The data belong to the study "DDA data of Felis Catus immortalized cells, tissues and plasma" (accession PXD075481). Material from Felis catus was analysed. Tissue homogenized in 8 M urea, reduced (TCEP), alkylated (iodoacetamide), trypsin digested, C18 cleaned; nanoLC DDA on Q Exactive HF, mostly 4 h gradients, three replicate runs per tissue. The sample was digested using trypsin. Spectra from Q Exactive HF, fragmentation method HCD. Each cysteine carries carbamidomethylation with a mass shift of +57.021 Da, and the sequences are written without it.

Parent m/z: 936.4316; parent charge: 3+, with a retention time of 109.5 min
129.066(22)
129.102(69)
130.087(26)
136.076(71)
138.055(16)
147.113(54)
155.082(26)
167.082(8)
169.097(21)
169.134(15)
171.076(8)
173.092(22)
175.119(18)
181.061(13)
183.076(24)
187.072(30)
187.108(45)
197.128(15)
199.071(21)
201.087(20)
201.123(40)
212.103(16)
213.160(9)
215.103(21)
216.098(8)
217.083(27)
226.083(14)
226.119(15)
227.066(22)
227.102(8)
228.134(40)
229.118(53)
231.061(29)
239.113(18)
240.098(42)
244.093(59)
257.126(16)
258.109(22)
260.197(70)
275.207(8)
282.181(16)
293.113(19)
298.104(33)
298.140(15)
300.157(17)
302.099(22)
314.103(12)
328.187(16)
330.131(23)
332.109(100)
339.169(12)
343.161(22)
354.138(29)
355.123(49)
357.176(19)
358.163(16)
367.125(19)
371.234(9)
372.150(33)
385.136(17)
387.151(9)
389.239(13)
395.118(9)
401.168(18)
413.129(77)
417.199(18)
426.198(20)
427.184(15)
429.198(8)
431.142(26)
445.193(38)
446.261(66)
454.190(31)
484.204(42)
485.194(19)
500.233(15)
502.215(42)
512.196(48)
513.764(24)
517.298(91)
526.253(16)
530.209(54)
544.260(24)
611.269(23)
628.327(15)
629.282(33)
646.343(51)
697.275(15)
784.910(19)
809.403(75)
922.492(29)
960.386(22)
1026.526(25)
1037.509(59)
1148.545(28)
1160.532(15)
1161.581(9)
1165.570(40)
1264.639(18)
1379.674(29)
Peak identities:
129.066  AG internal
129.102  y1-H2O+
130.087  y1-NH3+
136.076  imm. Y
147.113  y1+
169.097  VS-H2O internal
173.092  a2+
183.076  b2-H2O+
187.072  AD internal
187.108  VS internal
199.071  SE-H2O internal
201.087  b2+
201.123  DL-CO internal
213.160  LV internal
215.103  DV internal
216.098  QD-CO internal
217.083  SE internal
228.134  VQ internal
229.118  DL internal
231.061  DD internal
240.098  EAG-H2O internal
244.093  QD internal
257.126  QQ internal
258.109  EAG internal
260.197  y2+
293.113  YE internal
298.104  b3-H2O+
300.157  GEL internal
302.099  ADD internal
328.187  DLV internal
330.131  DDV internal
332.109  SED internal
343.161  QDV internal
357.176  QDL internal
358.163  EDL internal
371.234  y3-H2O+
372.150  QQD internal
387.151  EAGE internal
389.239  y3+
401.168  ADDV internal
413.129  b4-H2O+
429.198  DDVV internal
431.142  b4+
445.193  SEDL internal
446.261  y4+
502.215  a5+
512.196  b5-H2O+
517.298  y5+
530.209  b5+
611.269  b6-H2O+
628.327  y6-H2O+
629.282  b6+
646.343  y6+
809.403  y7+
922.492  y8+
960.386  b9+
1037.509  y9+
1148.545  y10-NH3+
1165.570  y10+
1264.639  y11+
1379.674  y12+
Candidate sequences:
- EADDVVSEDLVQQDVQDLYEAGELK 99%
Modifications: none; Chemical formula: C119H187N29O49; Calculated monoisotopic mass: 2806.3032 Da; Error: -10.8 ppm; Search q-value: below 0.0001; Source protein: Annexin (ANXA6, A0ABI7Y8N5); Species: Felis catus; Observed mass: 2806.273 Da; Stretches of unproven order: E1-A2, S7-D9, L10-Q13